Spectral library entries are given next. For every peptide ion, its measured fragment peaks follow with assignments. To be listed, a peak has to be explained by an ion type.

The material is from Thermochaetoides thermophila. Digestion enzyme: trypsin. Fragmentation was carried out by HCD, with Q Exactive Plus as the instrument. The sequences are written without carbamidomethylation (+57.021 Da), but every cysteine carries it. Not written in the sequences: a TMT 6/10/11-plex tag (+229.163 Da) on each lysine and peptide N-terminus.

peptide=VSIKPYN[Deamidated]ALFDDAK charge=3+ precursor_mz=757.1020
```
1. 230.170	24 tag ion
2. 301.242	4 a1+
3. 329.237	6 b1+
4. 376.274	10 y1+
5. 443.808	15 b4++
6. 447.311	25 y2+
7. 529.352	5 b3+
8. 562.339	13 y3+
9. 573.867	6 b6++
10. 631.380	100 b7++
11. 666.898	8 b8++
12. 677.365	8 y4+
13. 723.441	7 b9++
14. 751.102	5 p-H2O+++
15. 824.435	9 y5+
16. 854.493	6 b11++
17. 886.609	4 b4+
18. 912.001	14 b12++
19. 937.517	7 y6+
20. 971.041	7 y13++
21. 1008.554	50 y7+
22. 1123.580	11 y8+
23. 1383.697	11 y10+
```
Match confidence: 99%

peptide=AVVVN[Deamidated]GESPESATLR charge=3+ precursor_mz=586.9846
```
1. 102.055	8 Imm-E
2. 175.119	14 y1+
3. 199.107	9 int(PE-CO)
4. 227.102	13 int(PE)
5. 230.170	16 tag ion
6. 288.202	8 y2+
7. 301.206	8 b1+
8. 302.097	11 int(N[Deamidated]GE)
9. 378.204	6 y7-H2O++
10. 387.210	31 y7++
11. 389.250	6 y3+
12. 400.275	34 b2+
13. 460.287	8 y4+
14. 499.343	90 b3+
15. 547.318	44 y5+
16. 598.411	60 b4+
17. 658.353	6 y6-H2O+
18. 676.361	35 y6+
19. 713.438	20 b5+
20. 755.402	5 y7-H2O+
21. 770.459	29 b6+
22. 773.414	100 y7+
23. 860.445	29 y8+
24. 871.510	7 a7+
25. 899.502	27 b7+
26. 958.542	5 a8+
27. 968.524	7 b8-H2O+
28. 986.535	13 b8+
29. 989.491	7 y9+
30. 1046.508	5 y10+
31. 1161.535	11 y11+
```
Match confidence: 99%

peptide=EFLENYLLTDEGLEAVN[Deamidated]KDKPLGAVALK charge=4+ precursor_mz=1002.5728
```
1. 136.075	42 Imm-Y
2. 230.170	46 tag ion
3. 359.212	15 b1+
4. 376.275	27 y1+
5. 489.359	16 y2+
6. 506.279	15 b2+
7. 560.396	25 y3+
8. 609.738	100 y11+++
9. 619.365	20 b3+
10. 648.081	46 y12+++
11. 677.962	76 y9++
12. 704.784	17 y14+++
13. 748.404	34 b4+
14. 787.523	23 y6+
15. 804.500	20 y17+++
16. 847.515	27 y18+++
17. 862.449	83 b5+
18. 914.105	55 y11++
19. 919.538	15 y20+++
20. 971.619	90 y12++
21. 997.659	30 y8+
22. 998.323	39 p-NH3++++
23. 998.569	56 p-NH3++++ iso1
24. 1021.151	33 y13++
25. 1025.511	90 b6+
26. 1056.670	38 y14++
27. 1121.192	36 y15++
28. 1138.596	59 b7+
29. 1206.244	32 y17++
30. 1251.682	29 b8+
31. 1327.183	24 b19++
32. 1378.805	28 y20++
```
Match confidence: 99%

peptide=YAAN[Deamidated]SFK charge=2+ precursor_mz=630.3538
```
1. 230.170	65 tag ion
2. 365.237	12 a1+
3. 376.275	47 y1+
4. 393.232	26 b1+
5. 464.269	25 b2+
6. 523.342	9 y2+
7. 535.306	20 b3+
8. 610.375	100 y3+
9. 621.347	9 p-H2O++
10. 650.333	79 b4+
11. 725.403	23 y4+
12. 737.365	9 b5+
13. 796.439	17 y5+
14. 867.476	26 y6+
```
Match confidence: 99%